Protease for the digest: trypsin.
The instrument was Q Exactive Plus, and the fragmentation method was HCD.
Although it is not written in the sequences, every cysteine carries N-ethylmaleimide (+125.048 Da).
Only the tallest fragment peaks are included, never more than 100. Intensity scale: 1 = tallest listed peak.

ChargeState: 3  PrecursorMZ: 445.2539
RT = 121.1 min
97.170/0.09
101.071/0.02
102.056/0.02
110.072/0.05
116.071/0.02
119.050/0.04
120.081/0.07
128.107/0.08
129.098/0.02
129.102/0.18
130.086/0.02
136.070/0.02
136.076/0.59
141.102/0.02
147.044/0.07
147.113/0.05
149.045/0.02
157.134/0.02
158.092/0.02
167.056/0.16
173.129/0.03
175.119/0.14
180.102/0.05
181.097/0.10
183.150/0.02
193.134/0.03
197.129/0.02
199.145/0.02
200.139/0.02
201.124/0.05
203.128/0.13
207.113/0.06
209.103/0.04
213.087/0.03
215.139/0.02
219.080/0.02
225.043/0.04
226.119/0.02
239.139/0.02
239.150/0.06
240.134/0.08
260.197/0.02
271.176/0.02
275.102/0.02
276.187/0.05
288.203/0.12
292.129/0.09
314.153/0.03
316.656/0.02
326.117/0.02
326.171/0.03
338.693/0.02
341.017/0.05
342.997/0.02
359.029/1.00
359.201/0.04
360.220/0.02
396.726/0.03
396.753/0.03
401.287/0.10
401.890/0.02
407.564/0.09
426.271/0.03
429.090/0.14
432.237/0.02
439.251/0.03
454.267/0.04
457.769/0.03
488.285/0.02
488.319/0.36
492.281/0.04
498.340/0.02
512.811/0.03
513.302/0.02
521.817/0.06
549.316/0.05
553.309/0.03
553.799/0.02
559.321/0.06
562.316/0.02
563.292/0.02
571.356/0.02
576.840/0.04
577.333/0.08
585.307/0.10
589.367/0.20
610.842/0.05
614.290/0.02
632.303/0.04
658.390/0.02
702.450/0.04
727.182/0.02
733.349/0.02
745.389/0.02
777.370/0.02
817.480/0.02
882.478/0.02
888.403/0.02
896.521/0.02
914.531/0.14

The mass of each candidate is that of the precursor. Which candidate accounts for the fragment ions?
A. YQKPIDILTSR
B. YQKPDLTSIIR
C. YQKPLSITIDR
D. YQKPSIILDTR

YQKPDLTSIIR, candidate B.

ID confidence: very strong, 99%
Ions assigned: 175.12 = y1 +R; 288.20 = y2 +I; 401.29 = y3 +I; 488.32 = y4 +S; 589.37 = y5 +T; 702.45 = y6 +L; 817.48 = y7 +D; 914.53 = y8 +P; 457.77 = y8^2; 521.82 = y9^2 +K; 292.13 = b2 +YQ; 632.30 = b5 +KPD; 316.66 = b5^2; 745.39 = b6 +L; 158.09 = y1-NH3; 271.18 = y2-NH3; 571.36 = y5-H2O; 896.52 = y8-H2O; 512.81 = y9-H2O^2; 513.30 = y9-NH3^2; 576.84 = y10-H2O^2; 577.33 = y10-NH3^2; 275.10 = b2-NH3; 614.29 = b5-H2O; 439.25 = precursor-H2O^3; 326.17 = internal PDL; 454.27 = internal KPDL; 101.07 = imm Q; 136.08 = imm Y